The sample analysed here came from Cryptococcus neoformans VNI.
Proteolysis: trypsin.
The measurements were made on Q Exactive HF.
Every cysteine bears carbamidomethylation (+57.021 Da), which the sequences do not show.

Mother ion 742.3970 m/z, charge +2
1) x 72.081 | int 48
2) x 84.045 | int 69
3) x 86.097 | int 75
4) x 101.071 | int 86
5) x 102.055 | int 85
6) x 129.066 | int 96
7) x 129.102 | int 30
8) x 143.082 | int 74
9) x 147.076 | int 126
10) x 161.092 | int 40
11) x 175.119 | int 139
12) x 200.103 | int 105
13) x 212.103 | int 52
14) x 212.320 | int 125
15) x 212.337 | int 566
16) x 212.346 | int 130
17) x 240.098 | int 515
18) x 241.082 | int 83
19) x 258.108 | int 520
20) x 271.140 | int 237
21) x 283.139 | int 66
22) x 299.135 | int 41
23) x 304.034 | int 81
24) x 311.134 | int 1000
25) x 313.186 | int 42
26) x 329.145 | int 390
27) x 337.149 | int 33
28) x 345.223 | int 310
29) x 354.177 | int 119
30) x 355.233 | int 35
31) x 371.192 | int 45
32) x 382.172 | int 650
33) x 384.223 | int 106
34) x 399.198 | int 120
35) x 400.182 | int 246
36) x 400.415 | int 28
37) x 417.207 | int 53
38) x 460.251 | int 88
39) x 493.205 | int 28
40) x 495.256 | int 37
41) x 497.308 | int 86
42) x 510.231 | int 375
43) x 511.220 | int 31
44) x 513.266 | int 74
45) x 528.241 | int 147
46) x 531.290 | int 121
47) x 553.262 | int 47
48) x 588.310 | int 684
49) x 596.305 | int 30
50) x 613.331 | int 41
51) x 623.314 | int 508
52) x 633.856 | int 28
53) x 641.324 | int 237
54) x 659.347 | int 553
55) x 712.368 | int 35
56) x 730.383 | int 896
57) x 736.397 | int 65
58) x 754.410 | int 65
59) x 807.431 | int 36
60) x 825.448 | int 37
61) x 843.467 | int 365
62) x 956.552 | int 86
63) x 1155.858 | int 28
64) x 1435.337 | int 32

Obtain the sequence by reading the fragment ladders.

The precursor ion (m/z 742.3970, charge 2+) has a neutral mass of 1482.779 Da.

For the y series, read from the C-terminus and start from water plus a proton (19.018):
y1 175.119: +156.101 = R
y3 345.223: +170.104 = a gap (could be A + V, or G + L/I, in either order)
y4 460.251: +115.028 = D
y5 531.290: +71.039 = A
y6 588.310: +57.020 = G
y7 659.347: +71.037 = A
y8 730.383: +71.036 = A
y9 843.467: +113.084 = L/I
y10 956.552: +113.085 = L/I
How far from the last y ion to MH+? 527.23 = an unread stretch

b ladder as read from the N-terminus, with a proton (1.007) as the base:
b2 258.108: +257.101 = a gap (could be A + W, or C(+57.02) + P, or E + Q, in either order)
b3 329.145: +71.037 = A
b4 400.182: +71.037 = A
b5 528.241: +128.059 = Q
b6 641.324: +113.083 = L/I
b7 754.410: +113.086 = L/I
b8 825.448: +71.038 = A

These steps get as far as <gap 257.101>AAQLLAAGAD<gap 170.104>R, leaving the gaps open. L stands for leucine or isoleucine, which have the same mass.

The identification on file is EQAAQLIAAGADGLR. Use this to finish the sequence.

The gap of 257.101 is EQ, calculated 257.101.
The gap of 170.104 is GL, calculated 170.106.
Whole peptide: calculated 1482.779 Da, measured 1482.779.

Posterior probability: 99%
Annotation: 84.045 -> E-H2O immonium | 86.097 -> L/I immonium | 101.071 -> Q immonium | 102.055 -> a1 | 129.066 -> int(AG) | 143.082 -> int(AA) | 175.119 -> y1 | 200.103 -> int(QA) | 240.098 -> b2-H2O | 241.082 -> b2-NH3 | 258.108 -> b2 | 271.140 -> int(QAA) | 311.134 -> b3-H2O | 313.186 -> int(AQL) | 329.145 -> b3 | 345.223 -> y3 | 355.233 -> int(QLI) | 382.172 -> b4-H2O | 384.223 -> int(AAQL) | 399.198 -> int(QAAQ) | 400.182 -> b4 | 460.251 -> y4 | 510.231 -> b5-H2O | 511.220 -> b5-NH3 | 528.241 -> b5 | 531.290 -> y5 | 588.310 -> y6 | 613.331 -> a6 | 623.314 -> b6-H2O | 641.324 -> b6 | 659.347 -> y7 | 712.368 -> y8-H2O | 730.383 -> y8 | 736.397 -> b7-H2O | 754.410 -> b7 | 807.431 -> b8-H2O | 825.448 -> b8 | 843.467 -> y9 | 956.552 -> y10